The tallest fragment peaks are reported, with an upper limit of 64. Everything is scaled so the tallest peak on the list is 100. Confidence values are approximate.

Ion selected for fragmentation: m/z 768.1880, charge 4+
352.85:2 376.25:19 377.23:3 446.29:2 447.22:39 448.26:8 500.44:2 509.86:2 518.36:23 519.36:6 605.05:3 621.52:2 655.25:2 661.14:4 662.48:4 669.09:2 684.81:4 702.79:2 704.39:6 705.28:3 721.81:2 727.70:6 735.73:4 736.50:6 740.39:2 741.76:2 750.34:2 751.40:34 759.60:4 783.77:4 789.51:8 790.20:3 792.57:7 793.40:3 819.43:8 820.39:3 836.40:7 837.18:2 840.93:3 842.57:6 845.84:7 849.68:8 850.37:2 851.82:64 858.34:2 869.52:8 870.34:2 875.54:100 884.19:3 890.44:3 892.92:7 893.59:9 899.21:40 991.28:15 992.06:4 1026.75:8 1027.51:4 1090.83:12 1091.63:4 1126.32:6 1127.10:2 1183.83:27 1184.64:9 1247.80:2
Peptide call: [TMT6plex]-FLFVDK[TMT6plex]N[Deamidated]FINSPVAQADWAAK[TMT6plex]
Reliability: fairly high
Alternative assignments: none
PTMs: a TMT 6/10/11-plex tag on the N-terminus, a TMT 6/10/11-plex tag on K6, deamidation on N7 and a TMT 6/10/11-plex tag on K21
Formula: C137[13C]12H224N29[15N]3O37
Calculated mass: 3068.6944 Da
Mass error: +9.3 ppm
Matched intensity: 34%
Bond coverage: 11 of 20
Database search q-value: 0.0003
Protein: Myosin-11 (MYH11, P35749)
Neutral mass: 3068.723 Da
What each peak is:
376.25 → y1
447.22 → y2
448.26 → y2 isotope
518.36 → y3
519.36 → y3 isotope
662.48 → b7^2
704.39 → y4
705.28 → y4 isotope
736.50 → b4
819.43 → y5
820.39 → y5 isotope
849.68 → b10^2
890.44 → y6
991.28 → b13^2
1026.75 → b14^2
1090.83 → b15^2
1126.32 → b16^2
1183.83 → b17^2

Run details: Sample organism: Homo sapiens. The digest was prepared with trypsin. Instrument = Orbitrap Fusion Lumos; fragmentation = CID. The fragment scans are low resolution (about ±0.5 m/z).